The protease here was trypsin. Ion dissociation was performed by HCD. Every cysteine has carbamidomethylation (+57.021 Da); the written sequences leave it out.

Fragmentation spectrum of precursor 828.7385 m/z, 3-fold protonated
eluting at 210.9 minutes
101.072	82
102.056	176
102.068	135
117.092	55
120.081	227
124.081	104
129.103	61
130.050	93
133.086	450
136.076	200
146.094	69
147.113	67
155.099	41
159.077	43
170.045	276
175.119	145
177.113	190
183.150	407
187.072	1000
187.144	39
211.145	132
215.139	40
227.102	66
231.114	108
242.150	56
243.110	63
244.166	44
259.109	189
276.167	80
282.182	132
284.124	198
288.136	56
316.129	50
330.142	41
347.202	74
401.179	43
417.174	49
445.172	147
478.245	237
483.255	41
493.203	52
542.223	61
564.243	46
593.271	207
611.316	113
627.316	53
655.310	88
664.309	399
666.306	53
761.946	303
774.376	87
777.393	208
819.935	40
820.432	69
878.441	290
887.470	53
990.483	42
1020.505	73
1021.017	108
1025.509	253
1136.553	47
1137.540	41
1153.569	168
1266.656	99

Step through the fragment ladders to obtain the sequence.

The precursor is at m/z 828.7385, its charge is 3+, and its neutral mass is 2483.194 Da.

y ions, from the C-terminus, starting at water plus a proton (19.018):
y1 175.119: +156.101 = R
y2 276.167: +101.048 = T
y3 347.202: +71.035 = A
y4 478.245: +131.043 = M
y5 593.271: +115.026 = D
y6 664.309: +71.038 = A
y7 777.393: +113.084 = L/I
y8 878.441: +101.048 = T
y9 1025.509: +147.068 = F
y10 1153.569: +128.060 = Q
y11 1266.656: +113.087 = L/I
Delta mass, final y ion to intact peptide (MH+): 1217.54 = an unassigned stretch

b series (read from the N-terminus; start 1.007, a proton):
b2 259.109: +258.102 = perhaps E + E
b3 316.129: +57.020 = G
b4 445.172: +129.043 = E
b5 542.223: +97.051 = P
b6 655.310: +113.087 = L/I

b 655.310 plus y 1266.656 differs from the neutral mass plus two protons by 563.24 = an unassigned stretch

What the steps support is (258.102 Da)GEPL(563.24 Da)LQFTLADMATR; they leave the rest open. Each L may be isoleucine.

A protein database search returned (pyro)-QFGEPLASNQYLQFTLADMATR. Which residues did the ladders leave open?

258.102 Da is (pyro)-QF, whose residues add up to 258.100.
563.24 Da is ASNQY, whose residues add up to 563.234.
The whole peptide comes to 2483.179 Da, against 2483.194 measured.

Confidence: confident, 99%
Interpreted peaks: y1 175.119, y2 276.167, y3 347.202, y4 478.245, y5 593.271, y6 664.309, y7 777.393, y8 878.441, y9 1025.509, y10 1153.569, y11 1266.656, b2 259.109, b3 316.129, b4 445.172, b5 542.223, b6 655.310, a2 231.114, a3 288.136, a4 417.174, a6 627.316, int PLA 282.182, int GEP 284.124, int SNQ 330.142, int ASNQ 401.179, int PLASN 483.255, int SNQY 493.203, int PLASNQ 611.316, immonium Q 101.072, immonium E 102.056, immonium F 120.081, immonium Y 136.076